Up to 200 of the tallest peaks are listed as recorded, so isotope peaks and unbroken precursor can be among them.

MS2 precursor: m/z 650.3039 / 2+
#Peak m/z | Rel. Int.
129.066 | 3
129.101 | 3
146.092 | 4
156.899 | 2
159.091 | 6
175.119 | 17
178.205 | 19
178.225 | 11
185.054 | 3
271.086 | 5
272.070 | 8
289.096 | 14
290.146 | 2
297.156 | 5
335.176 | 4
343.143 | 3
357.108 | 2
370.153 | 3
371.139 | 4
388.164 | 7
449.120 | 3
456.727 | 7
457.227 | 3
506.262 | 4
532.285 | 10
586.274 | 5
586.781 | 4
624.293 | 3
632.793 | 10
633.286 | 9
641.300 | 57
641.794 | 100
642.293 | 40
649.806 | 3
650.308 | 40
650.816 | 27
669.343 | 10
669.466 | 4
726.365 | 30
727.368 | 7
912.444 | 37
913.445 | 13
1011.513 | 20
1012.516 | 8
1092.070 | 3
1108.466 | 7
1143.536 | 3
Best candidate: QC(+57.02)VWGHNKDR
Confidence: very strong
Modified residues: carbamidomethylation on C2; Elemental formula: C54H82N20O16S; Theoretical neutral mass: 1298.5938 Da; Error: -0.5 ppm; Backbone bonds with an ion: 8 of 9
Annotated peaks: 641.794 [p-NH3^2]; 641.300 [p-H2O^2]; 642.293 [p-NH3^2 M+1]; 650.308 [p^2]; 912.444 [y7]; 726.365 [y6]; 1011.513 [y8]; 175.119 [y1]; 289.096 [b2]; 913.445 [y7 M+1]; 669.343 [y5]; 532.285 [y4]; 272.070 [b2-NH3]; 1012.516 [y8 M+1]; 456.727 [y7^2]; 1108.466 [b9-NH3]; 388.164 [b3]; 727.368 [y6 M+1]; 159.091 [W immonium]; 586.274 [y9^2]; 271.086 [b2-H2O]; 371.139 [b3-NH3]; 335.176 [y5^2]; 506.262 [y8^2]; 586.781 [y9^2 M+1]; 370.153 [b3-H2O]; 457.227 [y7^2 M+1]; 290.146 [y2]

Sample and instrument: Source species: Macaca mulatta. Sample details: material: depleted plasma; health: cortical injury of primary motor cortex; time: 14 days after injury (before second infusion). Digestion protease: trypsin. Fragmentation by HCD; spectra measured on Orbitrap Fusion Lumos.